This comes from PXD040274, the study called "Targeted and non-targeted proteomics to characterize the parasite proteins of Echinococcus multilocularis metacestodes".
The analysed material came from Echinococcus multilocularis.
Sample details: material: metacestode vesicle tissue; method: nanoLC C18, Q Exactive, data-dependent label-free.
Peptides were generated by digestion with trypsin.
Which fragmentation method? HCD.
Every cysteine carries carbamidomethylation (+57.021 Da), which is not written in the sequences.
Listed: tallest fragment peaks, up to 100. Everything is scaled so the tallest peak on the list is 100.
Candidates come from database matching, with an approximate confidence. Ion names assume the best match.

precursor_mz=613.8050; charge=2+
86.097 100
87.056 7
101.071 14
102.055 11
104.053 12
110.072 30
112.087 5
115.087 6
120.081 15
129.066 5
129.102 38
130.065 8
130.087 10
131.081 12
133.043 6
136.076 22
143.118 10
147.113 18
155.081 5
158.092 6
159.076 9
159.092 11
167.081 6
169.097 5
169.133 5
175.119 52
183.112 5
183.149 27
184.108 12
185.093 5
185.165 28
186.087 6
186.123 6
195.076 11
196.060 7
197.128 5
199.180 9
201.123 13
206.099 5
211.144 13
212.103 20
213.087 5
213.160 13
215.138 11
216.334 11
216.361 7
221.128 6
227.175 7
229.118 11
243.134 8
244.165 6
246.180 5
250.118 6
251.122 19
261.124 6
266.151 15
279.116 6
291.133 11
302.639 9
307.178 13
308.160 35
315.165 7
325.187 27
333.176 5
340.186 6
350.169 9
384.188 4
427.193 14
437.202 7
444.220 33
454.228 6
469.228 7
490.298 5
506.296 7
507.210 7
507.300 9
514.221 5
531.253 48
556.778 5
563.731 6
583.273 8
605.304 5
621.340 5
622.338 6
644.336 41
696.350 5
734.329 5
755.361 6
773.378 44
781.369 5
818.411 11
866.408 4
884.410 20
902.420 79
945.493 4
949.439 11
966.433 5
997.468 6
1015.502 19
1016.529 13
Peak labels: 175.119 y1 +R, 444.220 y4 +PGD, 531.253 y5 +S, 644.336 y6 +I, 773.378 y7 +E, 902.420 y8 +E, 1015.502 y9 +I, 556.778 y10++ +P, 212.103 b2 +NP, 325.187 b3 +I, 454.228 b4 +E, 583.273 b5 +E, 696.350 b6 +I, 158.092 y1-NH3, 427.193 y4-NH3, 514.221 y5-NH3, 755.361 y7-H2O, 884.410 y8-H2O, 195.076 b2-NH3, 307.178 b3-H2O, 308.160 b3-NH3, 437.202 b4-NH3, 87.056 a1, 184.108 a2, 155.081 int PG, 167.081 int SP-H2O, 183.112 int IS-H2O, 183.149 int PI-CO, 185.093 int SP, 201.123 int IS, 211.144 int PI, 215.138 int IE-CO, 243.134 int IE, 340.186 int PIE, 469.228 int PIEE, 86.097 L/I immonium, 102.055 E immonium, 112.087 R-NH3 immonium
What it could be: {"NPIEEISPGDR": 0.99}
Elemental formula: C51H83N15O20
Share of listed intensity explained: 56%
Bond coverage: 8 of 10
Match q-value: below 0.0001
Taxon: Echinococcus multilocularis
Residues whose order the peaks leave open: P8-D10